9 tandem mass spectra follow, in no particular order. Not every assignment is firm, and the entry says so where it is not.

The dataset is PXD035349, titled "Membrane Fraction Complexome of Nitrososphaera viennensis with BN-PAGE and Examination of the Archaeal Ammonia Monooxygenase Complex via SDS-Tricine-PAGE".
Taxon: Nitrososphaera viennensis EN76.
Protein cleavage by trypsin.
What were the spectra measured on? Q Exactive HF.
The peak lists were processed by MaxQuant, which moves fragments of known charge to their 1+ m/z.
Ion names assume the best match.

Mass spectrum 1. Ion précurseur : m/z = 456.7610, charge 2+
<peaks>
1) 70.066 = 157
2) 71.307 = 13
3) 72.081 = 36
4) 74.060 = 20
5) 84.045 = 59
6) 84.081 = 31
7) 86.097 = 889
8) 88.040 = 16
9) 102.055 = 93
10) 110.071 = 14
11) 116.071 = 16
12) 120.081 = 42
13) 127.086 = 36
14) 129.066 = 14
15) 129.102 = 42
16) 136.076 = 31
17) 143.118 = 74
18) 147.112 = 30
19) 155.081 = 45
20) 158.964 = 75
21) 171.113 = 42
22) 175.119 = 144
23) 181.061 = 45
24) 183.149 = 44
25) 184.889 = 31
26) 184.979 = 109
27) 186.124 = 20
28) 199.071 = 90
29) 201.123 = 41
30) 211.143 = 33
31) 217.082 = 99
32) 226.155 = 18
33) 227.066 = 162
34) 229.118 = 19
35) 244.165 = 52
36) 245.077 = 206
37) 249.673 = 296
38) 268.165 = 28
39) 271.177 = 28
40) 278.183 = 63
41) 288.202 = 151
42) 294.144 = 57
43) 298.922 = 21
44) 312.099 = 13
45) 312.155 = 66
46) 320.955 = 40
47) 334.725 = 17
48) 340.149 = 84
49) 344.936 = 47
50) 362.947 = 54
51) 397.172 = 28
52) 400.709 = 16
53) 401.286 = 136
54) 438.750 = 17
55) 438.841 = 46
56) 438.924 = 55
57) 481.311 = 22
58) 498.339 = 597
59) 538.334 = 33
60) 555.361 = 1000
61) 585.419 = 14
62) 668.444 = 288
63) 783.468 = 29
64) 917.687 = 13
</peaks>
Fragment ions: 70.066 imm(P), 84.045 imm(E-H2O), 86.097 imm(L/I), 88.040 imm(D), 102.055 a1, 127.086 int. GP-CO, 143.118 int. LG-CO, 155.081 int. GP, 171.113 int. LG, 175.119 y1, 183.149 int. PL-CO, 201.123 int. DL-CO, 211.143 int. PL, 217.082 a2, 227.066 b2-H2O, 229.118 int. DL, 245.077 b2, 249.673 y4^2, 268.165 int. LGP, 271.177 y2-NH3, 278.183 y5^2, 288.202 y2, 334.725 y6^2, 340.149 b3-H2O, 397.172 b4-H2O, 401.286 y3, 481.311 y4-NH3, 498.339 y4, 538.334 y5-NH3, 555.361 y5, 668.444 y6, 783.468 y7
Peptide matches:
* EDLGPLLR, probability 99%
PTMs: none
From protein: Putative peptidase M50 (NVIE_006490, A0A060HH13)
Observed mass: 911.507 Da
Peptide ends: one end was not made by the enzyme

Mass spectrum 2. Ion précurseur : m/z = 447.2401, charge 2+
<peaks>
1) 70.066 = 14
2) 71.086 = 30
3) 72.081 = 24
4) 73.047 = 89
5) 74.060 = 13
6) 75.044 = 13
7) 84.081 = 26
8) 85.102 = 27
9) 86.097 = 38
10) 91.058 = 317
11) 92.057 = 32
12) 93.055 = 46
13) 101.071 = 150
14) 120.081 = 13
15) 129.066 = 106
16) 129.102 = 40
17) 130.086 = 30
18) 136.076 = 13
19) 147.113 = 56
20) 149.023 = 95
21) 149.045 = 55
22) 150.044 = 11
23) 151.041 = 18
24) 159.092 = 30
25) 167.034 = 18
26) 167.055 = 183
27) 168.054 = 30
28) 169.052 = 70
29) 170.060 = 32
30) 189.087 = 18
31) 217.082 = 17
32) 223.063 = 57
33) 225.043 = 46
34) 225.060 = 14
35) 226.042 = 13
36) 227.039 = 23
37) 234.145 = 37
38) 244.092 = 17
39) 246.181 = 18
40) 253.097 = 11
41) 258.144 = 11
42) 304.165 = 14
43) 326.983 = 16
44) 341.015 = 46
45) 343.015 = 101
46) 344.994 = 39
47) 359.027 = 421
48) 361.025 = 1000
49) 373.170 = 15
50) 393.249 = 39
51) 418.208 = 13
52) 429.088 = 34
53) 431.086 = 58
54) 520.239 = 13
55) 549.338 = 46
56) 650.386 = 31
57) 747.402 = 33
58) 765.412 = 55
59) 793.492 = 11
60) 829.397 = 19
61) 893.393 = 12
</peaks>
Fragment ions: 72.081 imm(V), 74.060 imm(T), 84.081 imm(K-NH3), 101.071 a2, 120.081 imm(F), 129.066 b2, 129.102 y1-H2O, 130.086 y1-NH3, 147.113 y1, 244.092 b3, 246.181 y2, 393.249 y3, 549.338 y5, 650.386 y6, 747.402 y7-H2O, 765.412 y7
Peptide matches:
* GADTGVFVK, probability 90%
PTMs: none
From protein: Uncharacterized protein (NVIE_016740, A0A060HS03)
Observed mass: 892.466 Da
Peptide ends: one end was not made by the enzyme

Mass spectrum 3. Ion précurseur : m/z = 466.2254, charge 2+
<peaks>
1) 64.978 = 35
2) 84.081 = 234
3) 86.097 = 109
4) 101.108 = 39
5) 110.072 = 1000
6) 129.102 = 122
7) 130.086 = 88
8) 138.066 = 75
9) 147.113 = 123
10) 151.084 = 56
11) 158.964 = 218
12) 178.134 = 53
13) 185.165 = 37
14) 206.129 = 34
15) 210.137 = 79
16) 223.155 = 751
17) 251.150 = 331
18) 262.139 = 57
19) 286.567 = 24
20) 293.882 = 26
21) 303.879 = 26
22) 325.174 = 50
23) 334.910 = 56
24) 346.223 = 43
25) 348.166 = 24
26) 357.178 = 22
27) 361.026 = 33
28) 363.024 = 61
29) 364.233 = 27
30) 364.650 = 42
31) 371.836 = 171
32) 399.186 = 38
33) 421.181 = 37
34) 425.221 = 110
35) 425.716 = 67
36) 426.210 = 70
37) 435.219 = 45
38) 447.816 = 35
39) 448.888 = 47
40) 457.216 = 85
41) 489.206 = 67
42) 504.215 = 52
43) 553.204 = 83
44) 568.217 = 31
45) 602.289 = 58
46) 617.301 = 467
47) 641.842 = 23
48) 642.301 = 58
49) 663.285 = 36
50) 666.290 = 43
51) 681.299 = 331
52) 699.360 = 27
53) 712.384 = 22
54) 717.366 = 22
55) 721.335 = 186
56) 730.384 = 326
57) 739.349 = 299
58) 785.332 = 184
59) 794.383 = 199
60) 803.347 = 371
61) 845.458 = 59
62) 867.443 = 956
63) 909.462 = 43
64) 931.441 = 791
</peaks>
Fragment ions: 84.081 imm(K-NH3), 86.097 imm(L/I), 101.108 imm(K), 110.072 imm(H), 129.102 y1-H2O, 130.086 y1-NH3, 147.113 y1, 223.155 a2, 251.150 b2, 346.223 b3-H2O, 364.233 b3, 421.181 y3, 457.216 prec-H2O^2, 504.215 y4-CH4SO, 568.217 y4, 617.301 y5-CH4SO, 663.285 y5-H2O, 681.299 y5, 721.335 b6-CH4SO, 730.384 y6-CH4SO, 785.332 b6, 794.383 y6, 931.441 prec
Peptide matches:
* HILM(ox)HDK with a sodium ion in place of a proton (+21.982 Da) (unlocalised), probability 90%
From protein: NADH-quinone oxidoreductase subunit I (nuoI, A0A060HFL4)
Observed mass: 930.436 Da

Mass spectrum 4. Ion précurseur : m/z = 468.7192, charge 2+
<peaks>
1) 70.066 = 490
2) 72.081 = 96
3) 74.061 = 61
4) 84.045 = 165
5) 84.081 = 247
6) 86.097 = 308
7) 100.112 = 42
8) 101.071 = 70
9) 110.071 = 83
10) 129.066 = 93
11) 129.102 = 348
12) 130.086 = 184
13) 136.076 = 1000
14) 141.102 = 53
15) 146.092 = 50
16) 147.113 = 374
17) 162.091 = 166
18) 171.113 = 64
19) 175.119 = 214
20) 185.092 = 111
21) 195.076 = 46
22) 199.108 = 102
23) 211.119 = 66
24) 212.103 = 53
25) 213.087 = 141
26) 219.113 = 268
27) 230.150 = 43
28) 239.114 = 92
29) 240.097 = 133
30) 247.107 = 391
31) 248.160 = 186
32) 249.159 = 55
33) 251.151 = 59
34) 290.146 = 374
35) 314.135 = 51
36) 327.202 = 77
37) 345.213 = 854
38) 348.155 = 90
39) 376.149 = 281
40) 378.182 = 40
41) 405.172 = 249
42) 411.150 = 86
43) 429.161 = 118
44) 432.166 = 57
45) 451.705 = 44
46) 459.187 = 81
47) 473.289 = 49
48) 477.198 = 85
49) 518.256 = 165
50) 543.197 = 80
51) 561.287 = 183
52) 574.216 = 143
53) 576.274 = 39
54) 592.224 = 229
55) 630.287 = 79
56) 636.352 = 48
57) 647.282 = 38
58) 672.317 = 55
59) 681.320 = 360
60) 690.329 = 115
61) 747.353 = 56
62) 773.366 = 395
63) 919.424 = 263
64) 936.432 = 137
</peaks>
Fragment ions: 70.066 imm(P), 74.061 imm(T), 84.045 imm(E-H2O), 84.081 imm(K-NH3), 129.102 y1-H2O, 130.086 y1-NH3, 136.076 imm(Y), 147.113 y1, 162.091 a1, 171.113 int. PT-CO, 185.092 int. DP-CO, 199.108 int. PT, 213.087 int. DP, 219.113 a2, 230.150 y2-H2O, 247.107 b2, 248.160 y2, 314.135 int. TDP, 327.202 y3-H2O, 345.213 y3, 348.155 a3, 376.149 b3, 459.187 b4-H2O, 477.198 b4, 561.287 y5, 574.216 b5-H2O, 592.224 b5, 672.317 y6-H2O, 690.329 y6, 747.353 y7, 936.432 prec
Peptide matches:
* (+26)-YGETDPTK, probability 85%
* other, probability 15%
PTMs: an acetaldehyde adduct on the N-terminus
From protein: A-type ATP synthase subunit I (atpI, A0A060HN12)
Observed mass: 935.424 Da

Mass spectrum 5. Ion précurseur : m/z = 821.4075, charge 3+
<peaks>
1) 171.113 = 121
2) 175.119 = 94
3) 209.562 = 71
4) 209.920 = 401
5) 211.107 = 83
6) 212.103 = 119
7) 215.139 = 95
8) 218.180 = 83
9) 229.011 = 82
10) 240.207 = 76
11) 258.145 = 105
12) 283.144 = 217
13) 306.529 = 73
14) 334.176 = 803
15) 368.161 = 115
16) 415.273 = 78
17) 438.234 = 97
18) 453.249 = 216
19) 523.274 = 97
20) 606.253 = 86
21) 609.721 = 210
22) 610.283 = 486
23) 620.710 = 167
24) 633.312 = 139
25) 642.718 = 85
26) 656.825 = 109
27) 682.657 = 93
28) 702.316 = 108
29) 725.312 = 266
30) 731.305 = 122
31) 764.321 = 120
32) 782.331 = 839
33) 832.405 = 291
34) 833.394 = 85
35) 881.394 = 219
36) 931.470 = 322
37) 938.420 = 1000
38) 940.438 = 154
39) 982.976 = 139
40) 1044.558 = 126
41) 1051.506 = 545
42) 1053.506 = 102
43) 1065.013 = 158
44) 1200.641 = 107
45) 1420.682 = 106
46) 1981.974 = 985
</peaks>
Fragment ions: 171.113 b2, 211.107 y3-NH3^2, 212.103 int. PN, 258.145 y2-NH3, 334.176 b3, 368.161 int. GYF, 438.234 y3, 610.283 y5, 633.312 int. PNVNHA, 656.825 b12^2, 725.312 y6, 764.321 y7-H2O, 782.331 y7, 881.394 y8, 938.420 y9, 982.976 y19-NH3^2, 1051.506 y10, 1981.974 y19
Peptide matches:
* LGYFPNVNHAQAVIGVGN(deam)GDYQK, probability 99%
PTMs: deamidation on N18
From protein: ABC uptake transporter, substrate-binding protein (NVIE_028050, A0A060HUG7)
Observed mass: 2461.201 Da

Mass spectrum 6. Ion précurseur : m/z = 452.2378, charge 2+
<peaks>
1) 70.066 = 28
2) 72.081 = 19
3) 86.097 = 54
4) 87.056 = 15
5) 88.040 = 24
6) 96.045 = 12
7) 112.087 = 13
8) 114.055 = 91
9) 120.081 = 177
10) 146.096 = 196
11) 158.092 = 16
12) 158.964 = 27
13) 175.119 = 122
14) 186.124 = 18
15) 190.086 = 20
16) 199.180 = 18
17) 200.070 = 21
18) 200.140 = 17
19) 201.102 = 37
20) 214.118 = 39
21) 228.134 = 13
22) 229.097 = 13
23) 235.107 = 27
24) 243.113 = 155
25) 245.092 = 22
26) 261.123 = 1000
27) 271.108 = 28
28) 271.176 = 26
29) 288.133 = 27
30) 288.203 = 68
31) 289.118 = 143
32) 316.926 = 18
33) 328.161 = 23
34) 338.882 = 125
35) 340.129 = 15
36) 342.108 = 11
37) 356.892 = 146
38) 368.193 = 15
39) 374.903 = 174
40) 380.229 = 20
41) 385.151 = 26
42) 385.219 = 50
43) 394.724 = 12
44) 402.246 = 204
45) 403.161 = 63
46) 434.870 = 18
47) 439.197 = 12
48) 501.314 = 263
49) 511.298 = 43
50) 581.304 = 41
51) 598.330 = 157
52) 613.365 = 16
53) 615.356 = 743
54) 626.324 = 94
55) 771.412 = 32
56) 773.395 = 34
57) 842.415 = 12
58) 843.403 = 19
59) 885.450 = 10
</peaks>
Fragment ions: 72.081 imm(V), 86.097 imm(L/I), 87.056 imm(N), 88.040 imm(D), 112.087 imm(R-NH3), 114.055 a1, 120.081 imm(F), 158.092 y1-NH3, 175.119 y1, 186.124 int. NV-CO, 200.140 int. NL-CO, 214.118 int. NV, 228.134 int. NL, 261.123 a2, 271.108 b2-H2O, 271.176 y2-NH3, 288.203 y2, 289.118 b2, 328.161 int. NVN, 385.151 b3-H2O, 385.219 y3-NH3, 402.246 y3, 403.161 b3, 501.314 y4, 598.330 y5-NH3, 615.356 y5
Peptide matches:
* (+26)-DFNVNLR, probability 45%
* other, probability 55%
Observed mass: 902.461 Da

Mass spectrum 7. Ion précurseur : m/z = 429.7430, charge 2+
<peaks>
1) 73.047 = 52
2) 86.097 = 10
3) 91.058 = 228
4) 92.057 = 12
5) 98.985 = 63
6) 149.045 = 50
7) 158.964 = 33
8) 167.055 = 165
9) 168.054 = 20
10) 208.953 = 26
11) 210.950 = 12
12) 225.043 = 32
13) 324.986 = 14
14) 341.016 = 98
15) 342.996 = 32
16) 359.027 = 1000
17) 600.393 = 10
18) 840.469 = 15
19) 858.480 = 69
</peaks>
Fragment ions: 86.097 imm(L/I), 600.393 y5, 858.480 prec
Peptide matches:
* EELVGRR, probability 55%
* other, probability 45%
Observed mass: 857.471 Da

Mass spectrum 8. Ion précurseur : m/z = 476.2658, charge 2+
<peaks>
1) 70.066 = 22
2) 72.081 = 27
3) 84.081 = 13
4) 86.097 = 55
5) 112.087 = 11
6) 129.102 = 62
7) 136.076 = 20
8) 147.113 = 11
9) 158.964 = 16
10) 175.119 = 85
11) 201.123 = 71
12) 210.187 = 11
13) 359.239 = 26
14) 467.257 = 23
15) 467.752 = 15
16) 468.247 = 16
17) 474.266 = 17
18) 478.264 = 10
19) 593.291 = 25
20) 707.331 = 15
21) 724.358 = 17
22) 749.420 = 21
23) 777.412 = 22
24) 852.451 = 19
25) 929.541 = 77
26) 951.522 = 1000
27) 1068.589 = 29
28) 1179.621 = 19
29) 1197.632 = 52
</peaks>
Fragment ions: 72.081 imm(V), 84.081 imm(K-NH3), 86.097 imm(L/I), 112.087 imm(R-NH3), 175.119 y1, 359.239 y3, 467.257 prec-H2O^2, 467.752 prec-NH3^2, 474.266 y4, 478.264 b4, 593.291 b5, 707.331 y6-NH3, 724.358 y6, 749.420 a7, 777.412 b7, 852.451 y7, 951.522 prec
Peptide matches:
* VKLDDALR plus a sodium ion in place of a proton (+21.982 Da), site not determined, probability 90%
From protein: Putative iron/lead transporter (NVIE_013460, A0A060HJ83)
Observed mass: 950.517 Da

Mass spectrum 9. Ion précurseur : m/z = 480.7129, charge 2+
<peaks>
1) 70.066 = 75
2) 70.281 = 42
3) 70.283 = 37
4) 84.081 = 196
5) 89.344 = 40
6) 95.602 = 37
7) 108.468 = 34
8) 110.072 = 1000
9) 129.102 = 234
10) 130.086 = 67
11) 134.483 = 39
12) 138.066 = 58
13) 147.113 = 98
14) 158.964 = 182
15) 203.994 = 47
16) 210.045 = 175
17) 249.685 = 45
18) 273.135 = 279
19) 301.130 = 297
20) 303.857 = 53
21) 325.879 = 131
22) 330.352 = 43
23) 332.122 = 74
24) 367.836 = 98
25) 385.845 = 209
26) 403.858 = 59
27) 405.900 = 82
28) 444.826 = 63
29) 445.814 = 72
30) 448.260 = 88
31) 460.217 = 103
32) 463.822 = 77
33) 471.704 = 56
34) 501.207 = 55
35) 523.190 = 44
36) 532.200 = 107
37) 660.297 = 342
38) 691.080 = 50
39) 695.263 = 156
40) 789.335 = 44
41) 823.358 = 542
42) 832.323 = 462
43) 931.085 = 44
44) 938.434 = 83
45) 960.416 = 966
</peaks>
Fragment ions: 84.081 imm(K-NH3), 110.072 imm(H), 129.102 y1-H2O, 130.086 y1-NH3, 147.113 y1, 273.135 a2, 301.130 b2, 471.704 prec-H2O^2, 523.190 b4, 660.297 y5, 823.358 y6, 960.416 prec
Peptide matches:
* HYAEYQK, carrying a sodium ion in place of a proton (+21.982 Da) at an undetermined site, probability 90%
From protein: Uncharacterized protein (NVIE_021950, A0A060HSM8)
Observed mass: 959.411 Da